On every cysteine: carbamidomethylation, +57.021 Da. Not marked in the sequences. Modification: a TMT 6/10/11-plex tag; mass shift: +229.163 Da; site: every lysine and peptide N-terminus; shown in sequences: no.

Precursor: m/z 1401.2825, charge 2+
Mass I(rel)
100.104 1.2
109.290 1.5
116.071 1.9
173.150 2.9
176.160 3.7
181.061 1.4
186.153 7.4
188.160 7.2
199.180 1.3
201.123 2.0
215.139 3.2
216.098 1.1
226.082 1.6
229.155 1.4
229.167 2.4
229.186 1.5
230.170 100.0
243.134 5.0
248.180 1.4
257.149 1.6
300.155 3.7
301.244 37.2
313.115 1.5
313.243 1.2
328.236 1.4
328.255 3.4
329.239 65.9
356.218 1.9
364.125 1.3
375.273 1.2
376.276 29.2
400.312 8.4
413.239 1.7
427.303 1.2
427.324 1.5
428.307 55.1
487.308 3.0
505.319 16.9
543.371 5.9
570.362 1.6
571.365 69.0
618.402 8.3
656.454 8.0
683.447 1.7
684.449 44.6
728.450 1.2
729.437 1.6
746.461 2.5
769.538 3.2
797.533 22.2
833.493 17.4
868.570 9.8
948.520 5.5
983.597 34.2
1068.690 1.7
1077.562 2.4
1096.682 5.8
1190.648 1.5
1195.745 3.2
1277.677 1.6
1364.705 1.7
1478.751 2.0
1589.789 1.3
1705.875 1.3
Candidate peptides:
  VVE[+14.0157]LLADIVQNSSLEDSQIEK, 0.90
Precursor mass error: +1.0 ppm; Share of listed intensity explained: 92%; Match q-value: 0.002; Source protein: Cytochrome b-c1 complex subunit 1, mitochondrial (Uqcrc1, Q9CZ13); Taxon: Mus musculus; Precursor neutral mass: 2800.550 Da
Identified fragments: y1+ 376.276, y2+ 505.319, y3+ 618.402, y4+ 746.461, y5+ 833.493, y6+ 948.520, y7+ 1077.562, y8+ 1190.648, y9+ 1277.677, y10+ 1364.705, y11+ 1478.751, y13+ 1705.875, b1+ 329.239, b2+ 428.307, b3+ 571.365, b4+ 684.449, b5+ 797.533, b6+ 868.570, b7+ 983.597, b8+ 1096.682, b9+ 1195.745, y2-H2O+ 487.308, y4-H2O+ 728.450, y4-NH3+ 729.437, y12-NH3+ 1589.789, a1+ 301.244, a2+ 400.312, a3+ 543.371, a4+ 656.454, a5+ 769.538, a8+ 1068.690, int(SL) 201.123, int(VE[+14.0157]-CO) 215.139, int(SQ) 216.098, int(E[+14.0157]L-CO) 229.155, int(VE[+14.0157]) 243.134, int(E[+14.0157]L) 257.149, int(LAD) 300.155, int(VE[+14.0157]L) 356.218, int(LLAD) 413.239, cleaved tag 230.170

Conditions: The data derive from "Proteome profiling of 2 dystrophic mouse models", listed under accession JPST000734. Sample from Mus musculus. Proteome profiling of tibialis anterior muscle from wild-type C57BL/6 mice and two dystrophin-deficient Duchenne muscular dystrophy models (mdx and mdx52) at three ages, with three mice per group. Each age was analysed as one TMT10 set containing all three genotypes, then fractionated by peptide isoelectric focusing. Digestion of the proteins employed trypsin. For these measurements the instrument was Q Exactive and fragmentation was done by HCD.